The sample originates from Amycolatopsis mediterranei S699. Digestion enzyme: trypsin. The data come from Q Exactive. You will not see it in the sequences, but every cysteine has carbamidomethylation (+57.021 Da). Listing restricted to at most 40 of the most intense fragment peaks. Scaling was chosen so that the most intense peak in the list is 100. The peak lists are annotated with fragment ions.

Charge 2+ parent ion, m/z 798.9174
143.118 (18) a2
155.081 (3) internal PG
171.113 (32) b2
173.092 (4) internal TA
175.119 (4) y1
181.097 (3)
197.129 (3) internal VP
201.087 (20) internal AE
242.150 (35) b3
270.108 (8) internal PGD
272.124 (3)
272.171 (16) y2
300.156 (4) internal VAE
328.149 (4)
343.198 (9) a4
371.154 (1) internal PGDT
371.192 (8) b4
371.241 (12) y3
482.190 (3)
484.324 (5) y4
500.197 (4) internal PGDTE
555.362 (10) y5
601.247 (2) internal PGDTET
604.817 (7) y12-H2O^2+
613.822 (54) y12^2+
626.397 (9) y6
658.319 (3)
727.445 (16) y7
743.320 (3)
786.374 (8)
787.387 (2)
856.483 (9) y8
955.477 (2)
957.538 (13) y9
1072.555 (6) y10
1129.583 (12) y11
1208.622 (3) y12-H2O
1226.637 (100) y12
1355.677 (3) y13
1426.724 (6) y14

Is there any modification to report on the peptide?
None.

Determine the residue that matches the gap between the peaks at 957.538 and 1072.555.
For a gap of 115.017, the match is aspartate (D), with residue mass 115.027.

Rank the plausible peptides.
AVAEPGDTETAAIVPR
How sure: confident
Other candidates: none

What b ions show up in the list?
b2, b3 and b4.

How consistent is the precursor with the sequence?
The calculated m/z is 798.9150, so the error is +3.0 ppm.

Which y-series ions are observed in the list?
y1, y2, y3, y4, y5, y6, y7, y8, y9, y10, y11, y12, y13 and y14.